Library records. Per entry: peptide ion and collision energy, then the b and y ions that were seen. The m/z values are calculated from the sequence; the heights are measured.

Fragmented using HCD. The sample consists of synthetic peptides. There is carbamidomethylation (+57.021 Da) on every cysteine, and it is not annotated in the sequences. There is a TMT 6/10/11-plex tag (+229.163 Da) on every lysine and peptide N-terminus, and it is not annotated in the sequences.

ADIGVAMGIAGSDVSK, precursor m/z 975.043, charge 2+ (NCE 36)
301.207|16 b1,
376.276|31 y1,
416.234|100 b2,
463.308|33 y2,
529.318|23 b3,
562.376|40 y3,
586.340|44 b4,
677.403|8 y4,
685.408|41 b5,
756.445|33 b6,
764.435|6 y5,
821.457|20 y6,
887.486|13 b7,
892.494|23 y7,
944.507|19 b8,
1005.578|4 y8,
1057.591|9 b9,
1062.599|14 y9,
1128.628|5 b10,
1185.650|1 b11,
1193.640|8 y10,
1264.677|11 y11,
1272.682|1 b12,
1363.745|2 y12,
1387.709|4 b13,
1420.767|5 y13,
1533.851|2 y14

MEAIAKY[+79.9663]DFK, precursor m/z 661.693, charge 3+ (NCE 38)
361.211|32 b1,
376.276|32 y1,
490.253|43 b2,
523.344|100 y2,
551.838|21 b6++,
561.290|41 b3,
619.833|12 y5++,
638.371|13 y3,
655.352|30 y6++,
673.353|8 b7++,
674.374|33 b4,
711.894|10 y7++,
730.867|60 b8++,
745.412|17 b5,
747.412|20 y8++,
804.401|8 b9++,
811.933|7 y9++,
881.401|10 y4

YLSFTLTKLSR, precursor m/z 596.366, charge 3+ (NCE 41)
175.119|100 y1,
262.151|14 y2,
366.750|5 y4++,
375.235|12 y3,
393.234|80 b1,
417.274|9 y5++,
473.816|12 y6++,
506.318|47 b2,
524.340|12 y7++,
593.350|79 b3,
597.874|13 y8++,
641.390|36 y9++,
697.932|52 y10++,
706.931|29 b8++,
732.493|9 y4,
740.418|45 b4,
763.473|12 b9++,
806.989|38 b10++,
833.541|19 y5,
841.466|49 b5,
946.625|18 y6,
954.550|12 b6,
1047.672|26 y7,
1055.597|10 b7,
1194.741|18 y8,
1281.773|30 y9,
1394.857|11 y10

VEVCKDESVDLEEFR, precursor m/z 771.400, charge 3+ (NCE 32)
175.119|20 y1,
322.187|56 y2,
329.239|13 b1,
451.230|13 y3,
458.281|14 b2,
537.823|9 b5++,
557.350|5 b3,
580.273|2 y4,
595.336|64 b6++,
659.857|20 b7++,
693.357|49 y5,
703.374|14 b8++,
717.380|2 b4,
752.908|12 b9++,
798.409|2 y11++,
808.384|5 y6,
810.421|100 b10++,
866.963|15 b11++,
878.425|9 y12++,
907.452|3 y7,
927.959|16 y13++,
931.484|42 b12++,
992.480|29 y14++,
994.484|11 y8,
996.006|83 b13++,
1069.540|22 b14++,
1123.527|23 y9,
1238.554|3 y10

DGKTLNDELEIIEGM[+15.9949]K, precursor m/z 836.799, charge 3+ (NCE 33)
345.197|10 b1,
376.276|12 y1,
380.242|2 b3++,
411.733|1 y5++,
430.766|3 b4++,
487.308|5 b5++,
523.311|2 y2,
544.329|5 b6++,
580.333|16 y3,
601.843|49 b7++,
666.364|36 b8++,
709.375|17 y4,
722.906|27 b9++,
759.477|6 b3,
787.427|100 b10++,
822.459|12 y5,
843.969|45 b11++,
900.511|13 b12++,
935.543|4 y6,
965.033|10 b13++,
993.543|2 b14++,
1064.586|3 y7,
1306.713|1 y9

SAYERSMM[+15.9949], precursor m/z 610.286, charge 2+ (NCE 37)
166.053|53 y1,
297.094|12 y2,
317.202|31 b1,
388.239|40 b2,
418.727|68 b5++,
462.243|41 b6++,
527.763|54 b7++,
540.227|7 y4,
551.303|85 b3,
680.345|100 b4,
832.333|4 y6,
903.370|6 y7,
1054.519|4 b7

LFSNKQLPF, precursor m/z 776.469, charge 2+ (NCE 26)
263.139|8 y2,
343.254|6 b1,
376.223|1 y3,
490.323|3 b2,
524.831|2 b5++,
577.355|2 b3,
588.861|18 b6++,
645.403|100 b7++,
693.929|3 b8++,
861.540|1 y5,
975.582|1 y6,
1062.615|4 y7,
1176.714|3 b6,
1209.683|7 y8,
1289.798|8 b7

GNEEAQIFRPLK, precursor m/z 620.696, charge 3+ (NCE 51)
287.192|20 b1,
293.710|2 y3++,
376.276|57 y1,
401.235|31 b2,
489.360|25 y2,
530.277|74 b3,
586.413|48 y3,
659.320|100 b4,
730.357|45 b5,
858.415|35 b6,
889.582|1 y5,
971.500|4 b7,
1002.666|1 y6,
1118.568|2 b8,
1201.762|1 y8

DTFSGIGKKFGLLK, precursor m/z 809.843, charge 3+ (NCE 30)
345.197|79 b1,
376.276|100 y1,
446.245|20 b2,
489.360|23 y2,
582.399|16 y6++,
593.313|20 b3,
602.444|12 y3,
632.869|30 b8++,
659.465|27 y4,
680.345|18 b4,
737.367|13 b5,
789.539|56 y8++,
806.534|37 y5,
811.498|44 b9++,
850.451|22 b6,
874.592|14 y10++,
885.032|24 b10++,
913.543|22 b11++,
918.108|24 y11++,
970.085|20 b12++,
991.642|22 y12++,
1026.627|25 b13++,
1042.166|50 y13++

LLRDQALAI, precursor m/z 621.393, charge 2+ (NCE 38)
132.102|21 y1,
203.139|33 y2,
316.223|4 y3,
343.254|14 b1,
364.237|68 b4++,
428.266|29 b5++,
456.338|12 b2,
463.785|50 b6++,
520.327|100 b7++,
555.845|86 b8++,
727.466|18 b4,
786.447|6 y7,
855.525|5 b5,
899.531|16 y8,
926.562|16 b6,
1039.646|12 b7,
1110.683|6 b8